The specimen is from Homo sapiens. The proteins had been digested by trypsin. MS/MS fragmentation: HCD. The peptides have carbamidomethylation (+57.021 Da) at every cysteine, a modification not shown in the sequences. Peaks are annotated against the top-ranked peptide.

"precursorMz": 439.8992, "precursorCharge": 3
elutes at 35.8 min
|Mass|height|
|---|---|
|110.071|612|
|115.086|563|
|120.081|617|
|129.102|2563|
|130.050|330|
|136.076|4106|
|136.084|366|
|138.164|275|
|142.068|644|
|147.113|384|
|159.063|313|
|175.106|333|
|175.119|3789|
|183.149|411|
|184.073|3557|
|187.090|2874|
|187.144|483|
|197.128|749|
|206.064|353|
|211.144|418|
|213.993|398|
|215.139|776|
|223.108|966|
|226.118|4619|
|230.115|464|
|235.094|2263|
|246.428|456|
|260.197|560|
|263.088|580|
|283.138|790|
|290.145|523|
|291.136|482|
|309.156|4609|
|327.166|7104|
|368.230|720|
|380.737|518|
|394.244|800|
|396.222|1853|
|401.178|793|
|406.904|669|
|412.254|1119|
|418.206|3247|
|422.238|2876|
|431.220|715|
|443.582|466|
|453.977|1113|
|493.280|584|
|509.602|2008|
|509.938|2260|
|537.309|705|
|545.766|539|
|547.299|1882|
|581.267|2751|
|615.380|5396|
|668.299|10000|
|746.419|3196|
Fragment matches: y1 +R = 175.119, y2 +D = 290.145, y3 +Q = 418.206, y4 +Y = 581.267, y4++ = 291.136, y5 +S = 668.299, b2 +PQ = 226.118, b3 +T = 327.166, y3-NH3 = 401.178, b3-H2O = 309.156, b4-H2O = 422.238, LP-CO internal = 183.149, TL-CO internal = 187.144, TL-H2O internal = 197.128, LP internal = 211.144, TL internal = 215.139, QT internal = 230.115, imm(Y) = 136.076
Top candidate: PQTLPLSYQDR
Reliability: 99%
Other candidates: nothing close
Modified residues: none
Molecular formula: C58H92N16O19
Error: +2.5 ppm
Backbone bonds with an ion: 7 of 10
From protein: Gamma-tubulin complex component 3 (TUBGCP3, Q96CW5)
Position in protein: 136-146
Organism: Homo sapiens